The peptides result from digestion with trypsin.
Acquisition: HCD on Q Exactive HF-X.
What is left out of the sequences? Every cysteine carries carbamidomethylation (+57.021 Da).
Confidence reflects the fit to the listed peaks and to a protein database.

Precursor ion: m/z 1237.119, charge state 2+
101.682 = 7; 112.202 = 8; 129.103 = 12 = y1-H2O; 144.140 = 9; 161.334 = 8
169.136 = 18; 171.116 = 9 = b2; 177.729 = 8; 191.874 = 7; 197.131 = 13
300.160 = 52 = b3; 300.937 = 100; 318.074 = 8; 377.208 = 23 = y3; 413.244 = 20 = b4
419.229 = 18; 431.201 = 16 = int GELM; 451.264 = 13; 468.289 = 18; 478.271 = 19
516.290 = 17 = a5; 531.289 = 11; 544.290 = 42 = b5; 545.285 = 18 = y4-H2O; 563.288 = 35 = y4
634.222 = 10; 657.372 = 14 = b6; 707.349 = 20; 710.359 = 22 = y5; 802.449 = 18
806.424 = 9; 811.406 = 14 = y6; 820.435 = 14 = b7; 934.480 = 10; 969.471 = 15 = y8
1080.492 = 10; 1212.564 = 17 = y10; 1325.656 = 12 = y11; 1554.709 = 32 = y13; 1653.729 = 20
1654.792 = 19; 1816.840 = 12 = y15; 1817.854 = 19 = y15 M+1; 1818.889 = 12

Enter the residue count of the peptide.
Number of residues: 21.

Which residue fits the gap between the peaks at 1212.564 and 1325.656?
Observed difference: 113.092. Matching residue: leucine or isoleucine (L/I). Residue mass: 113.084.

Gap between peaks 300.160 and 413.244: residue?
With a residue mass of 113.084, leucine or isoleucine (L/I) matches the gap of 113.084.

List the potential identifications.
IGELMLYVNDLDQSATFWTEK
Confidence: 99%

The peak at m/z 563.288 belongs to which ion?
The peak at m/z 563.288 is y4: the last 4 residues (WTEK), charge 1+.